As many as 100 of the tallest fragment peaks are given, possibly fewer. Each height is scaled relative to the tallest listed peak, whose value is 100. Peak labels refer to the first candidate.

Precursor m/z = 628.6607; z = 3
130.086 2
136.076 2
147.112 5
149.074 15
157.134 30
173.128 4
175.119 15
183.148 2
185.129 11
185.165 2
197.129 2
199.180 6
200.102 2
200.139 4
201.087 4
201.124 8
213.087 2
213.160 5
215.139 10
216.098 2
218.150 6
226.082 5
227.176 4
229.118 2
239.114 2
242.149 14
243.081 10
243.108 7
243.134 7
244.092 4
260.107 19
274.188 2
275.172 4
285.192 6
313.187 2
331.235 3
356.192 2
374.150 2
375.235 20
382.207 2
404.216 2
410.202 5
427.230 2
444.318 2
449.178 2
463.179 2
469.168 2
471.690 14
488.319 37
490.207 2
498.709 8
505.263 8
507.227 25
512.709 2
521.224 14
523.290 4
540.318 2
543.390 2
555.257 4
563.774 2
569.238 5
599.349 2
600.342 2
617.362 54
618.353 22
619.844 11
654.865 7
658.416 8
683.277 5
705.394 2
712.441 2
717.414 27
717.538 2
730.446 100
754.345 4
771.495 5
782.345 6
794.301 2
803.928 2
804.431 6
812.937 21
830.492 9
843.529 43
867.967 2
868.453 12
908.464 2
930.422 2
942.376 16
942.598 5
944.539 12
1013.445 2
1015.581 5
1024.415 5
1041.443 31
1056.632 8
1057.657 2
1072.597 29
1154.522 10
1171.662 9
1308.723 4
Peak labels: 175.119 is y1 +R; 274.188 is y2 +V; 375.235 is y3 +T; 488.319 is y4 +L; 617.362 is y5 +E; 730.446 is y6 +L; 843.529 is y7 +I; 942.598 is y8 +V; 1056.632 is y9 +N; 1171.662 is y10 +D; 1308.723 is y11 +H; 654.865 is y11²⁺; 705.394 is y12²⁺ +T; 812.937 is y14²⁺ +NT; 260.107 is b2 +MQ; 374.150 is b3 +N; 942.376 is b8; 471.690 is b8²⁺; 1041.443 is b9 +V; 521.224 is b9²⁺; 1154.522 is b10 +I; 599.349 is y5-H2O; 712.441 is y6-H2O; 803.928 is y14-H2O²⁺; 804.431 is y14-NH3²⁺; 867.967 is y15-H2O²⁺; 868.453 is y15-NH3²⁺; 243.081 is b2-NH3; 463.179 is b8-NH3²⁺; 1024.415 is b9-NH3; 512.709 is b9-NH3²⁺; 1013.445 is a9; 173.128 is int TV-CO; 185.165 is int VI-CO; 197.129 is int LT-H2O; 199.180 is int IL-CO; 201.124 is int TV; 213.160 is int VI; 215.139 is int LT; 216.098 is int NT; 227.176 is int IL; 239.114 is int TH; 243.108 is int QN; 243.134 is int LE
Sequence: MQNTTHDNVILELTVR
Estimated probability: 99%
Formula: C79H134N24O27S | Matched intensity: 60% | Bond coverage: 14 of 15 | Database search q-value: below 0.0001 | Order taken from the database: M1-Q2
Probable second peptide in the scan: ALGANLVLTEGAK [z=2] - 147.112 is y1; 185.129 is b2; 218.150 is y2; 242.149 is b3; 275.172 is y3; 313.187 is b4; 404.216 is y4; 427.230 is b5; 505.263 is y5; 540.318 is b6; 717.414 is y7; 944.539 is y9; 1015.581 is y10; 1072.597 is y11

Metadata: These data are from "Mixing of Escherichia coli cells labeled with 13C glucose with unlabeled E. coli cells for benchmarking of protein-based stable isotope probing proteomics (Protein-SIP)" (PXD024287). The sample was sourced from Escherichia coli. Sample details: strain: K-12; material: cell pellet; medium: M9 minimal medium with glucose. The proteins had been digested by trypsin. Acquisition: HCD on Q Exactive Plus.